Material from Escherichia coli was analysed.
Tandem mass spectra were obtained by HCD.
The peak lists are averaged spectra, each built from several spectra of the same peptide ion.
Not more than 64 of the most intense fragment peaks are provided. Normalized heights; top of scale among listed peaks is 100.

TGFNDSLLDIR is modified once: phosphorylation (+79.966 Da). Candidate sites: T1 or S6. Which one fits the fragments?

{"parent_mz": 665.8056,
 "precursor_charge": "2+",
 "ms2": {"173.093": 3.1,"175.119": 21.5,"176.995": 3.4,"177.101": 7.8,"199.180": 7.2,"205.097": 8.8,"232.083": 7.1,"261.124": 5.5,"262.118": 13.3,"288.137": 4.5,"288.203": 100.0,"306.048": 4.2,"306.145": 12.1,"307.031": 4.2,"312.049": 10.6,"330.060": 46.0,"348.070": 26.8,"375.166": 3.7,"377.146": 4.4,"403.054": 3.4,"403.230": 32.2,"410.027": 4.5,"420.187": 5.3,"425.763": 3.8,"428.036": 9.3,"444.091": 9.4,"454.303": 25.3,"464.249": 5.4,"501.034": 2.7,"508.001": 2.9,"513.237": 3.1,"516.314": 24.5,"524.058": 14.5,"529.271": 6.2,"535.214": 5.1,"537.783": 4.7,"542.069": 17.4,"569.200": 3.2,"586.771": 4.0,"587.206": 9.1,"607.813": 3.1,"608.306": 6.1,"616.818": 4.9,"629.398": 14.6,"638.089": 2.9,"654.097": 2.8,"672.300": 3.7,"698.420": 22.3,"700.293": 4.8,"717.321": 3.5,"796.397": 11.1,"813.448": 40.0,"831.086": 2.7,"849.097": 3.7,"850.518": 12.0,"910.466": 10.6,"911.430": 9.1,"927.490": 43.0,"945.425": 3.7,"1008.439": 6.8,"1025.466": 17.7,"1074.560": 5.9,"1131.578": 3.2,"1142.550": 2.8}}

Assigned site S6: TGFNDS(ph)LLDIR. The ion evidence from b3+ at 306.145, y6+ at 796.397 and y8+ at 1025.466 matches a modified S6 and not a modification on T1.

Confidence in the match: 99%
Identified fragments:
175.119  y1+
177.101  int(GF-CO)
205.097  int(GF)
262.118  int(FN)
288.137  b3-H2O+
288.203  y2+
306.145  b3+
377.146  int(FND)
403.230  y3+
420.187  b4+
464.249  y8-H3PO4++
513.237  y8++
516.314  y4+
535.214  b5+
537.783  y9-H3PO4++
586.771  y9++
616.818  precursor-H3PO4++
629.398  y5+
698.420  y6-H3PO4+
717.321  b7-H3PO4+
796.397  y6+
813.448  y7-H3PO4+
911.430  y7+
927.490  y8-H3PO4+
945.425  b9-H3PO4+
1008.439  y8-NH3+
1025.466  y8+
1074.560  y9-H3PO4+
1131.578  y10-H3PO4+